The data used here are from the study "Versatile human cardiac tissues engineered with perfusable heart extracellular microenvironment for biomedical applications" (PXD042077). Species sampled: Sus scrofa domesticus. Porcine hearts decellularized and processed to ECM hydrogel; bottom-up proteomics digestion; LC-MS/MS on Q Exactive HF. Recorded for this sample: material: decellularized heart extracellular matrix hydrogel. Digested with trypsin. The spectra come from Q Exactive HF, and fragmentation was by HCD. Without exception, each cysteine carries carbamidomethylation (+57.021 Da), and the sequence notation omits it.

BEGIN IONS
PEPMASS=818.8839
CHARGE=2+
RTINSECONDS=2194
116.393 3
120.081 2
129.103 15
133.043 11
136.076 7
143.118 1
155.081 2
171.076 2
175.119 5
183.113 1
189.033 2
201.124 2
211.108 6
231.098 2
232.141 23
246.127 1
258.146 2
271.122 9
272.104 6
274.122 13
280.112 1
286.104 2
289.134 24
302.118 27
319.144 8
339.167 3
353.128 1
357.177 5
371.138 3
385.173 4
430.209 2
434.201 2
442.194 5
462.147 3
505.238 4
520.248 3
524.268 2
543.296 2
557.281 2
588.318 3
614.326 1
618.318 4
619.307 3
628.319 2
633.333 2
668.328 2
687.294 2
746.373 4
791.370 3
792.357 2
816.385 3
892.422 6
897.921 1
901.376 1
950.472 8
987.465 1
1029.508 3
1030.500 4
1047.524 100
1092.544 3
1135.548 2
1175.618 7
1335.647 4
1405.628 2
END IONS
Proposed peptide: (+27.99)-CICKPGFQLASDGR
Reliability: good, 90%
Modifications: formylation on the N-terminus
Monoisotopic mass: 1635.7497 Da
Explained intensity: 68%
Bond coverage: 11 of 13
Labelled peaks: imm(F) at 120.081 | imm(C(cam)) at 133.043 | internal PG at 155.081 | y1 at 175.119 | b1 at 189.033 | y2 at 232.141 | a2 at 274.122 | internal CK at 289.134 | b2 at 302.118 | internal PGFQ at 430.209 | y4 at 434.201 | b3 at 462.147 | y5 at 505.238 | y10 2+ at 524.268 | internal PGFQL at 543.296 | y11 2+ at 588.318 | y6 at 618.318 | y12 2+ at 668.328 | b5 at 687.294 | y7 at 746.373 | y9 at 950.472 | y10-H2O at 1029.508 | y10-NH3 at 1030.500 | y10 at 1047.524 | y11 at 1175.618 | y12 at 1335.647 | b12 at 1405.628